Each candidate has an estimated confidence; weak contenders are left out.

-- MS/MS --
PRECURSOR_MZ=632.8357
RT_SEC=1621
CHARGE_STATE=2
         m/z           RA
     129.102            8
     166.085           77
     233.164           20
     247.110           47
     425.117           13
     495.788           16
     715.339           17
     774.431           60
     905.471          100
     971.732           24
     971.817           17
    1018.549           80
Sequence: VM(ox)LMDASAVALK
Assignment confidence: good
Also possible: none in contention
PTMs: oxidation on M2
Calculated mass: 1263.6567 Da
Precursor mass error: +0.1 ppm
Intensity explained: 62%
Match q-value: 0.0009
Residues whose order the peaks leave open: V1-M2, D5-K12
Fragment assignments: [(905.471, "y9"), (1018.549, "y10"), (774.431, "y8"), (247.110, "b2"), (129.102, "y1-H2O")]

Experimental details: Taxon: Spironucleus salmonicida. Experimental condition: extract: native anti-HA co-immunoprecipitation eluate. Peptides were produced with trypsin as the protease. The peptides were measured on Orbitrap Fusion Lumos.